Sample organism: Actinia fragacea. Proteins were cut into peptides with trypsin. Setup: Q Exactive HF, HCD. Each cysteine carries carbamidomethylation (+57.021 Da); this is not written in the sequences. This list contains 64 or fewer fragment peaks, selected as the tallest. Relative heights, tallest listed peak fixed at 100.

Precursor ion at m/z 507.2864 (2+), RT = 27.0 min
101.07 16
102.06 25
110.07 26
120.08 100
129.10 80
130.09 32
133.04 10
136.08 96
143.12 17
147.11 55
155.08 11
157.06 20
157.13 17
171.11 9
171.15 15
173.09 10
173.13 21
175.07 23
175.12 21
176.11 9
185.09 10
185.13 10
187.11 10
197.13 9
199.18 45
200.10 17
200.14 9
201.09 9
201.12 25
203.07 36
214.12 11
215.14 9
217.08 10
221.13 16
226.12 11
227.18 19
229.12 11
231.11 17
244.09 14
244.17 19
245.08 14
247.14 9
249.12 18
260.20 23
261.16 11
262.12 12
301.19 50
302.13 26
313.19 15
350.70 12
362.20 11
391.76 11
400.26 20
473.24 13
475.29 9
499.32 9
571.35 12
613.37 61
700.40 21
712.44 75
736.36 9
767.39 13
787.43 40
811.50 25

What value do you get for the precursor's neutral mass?
Evaluating 2 × (m/z − 1.00728) gives 1012.558 Da.

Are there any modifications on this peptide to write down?
No, nothing to report.

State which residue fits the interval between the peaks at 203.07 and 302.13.
It works out to 99.06, which fits valine (V) (residue mass 99.07).

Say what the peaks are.
147.11 (y1+ +K) | 244.17 (y2+ +P) | 301.19 (y3+ +G) | 400.26 (y4+ +V) | 499.32 (y5+ +V) | 613.37 (y6+ +N) | 712.44 (y7+ +V) | 811.50 (y8+ +V) | 203.07 (b2+ +SD) | 302.13 (b3+ +V) | 129.10 (y1-H2O+) | 130.09 (y1-NH3+) | 175.07 (a2+) | 313.19 (VVN internal)

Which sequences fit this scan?
SDVVNVVGPK (very high, 99%)

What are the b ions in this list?
b2 and b3.

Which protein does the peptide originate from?
Vigilin-like (LOC116290901, A0A6P8HFY0, Actinia tenebrosa), residues 1018 to 1027.

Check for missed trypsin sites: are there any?
None present.

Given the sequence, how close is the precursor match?
Theoretical m/z 507.2849; mass error +2.9 ppm.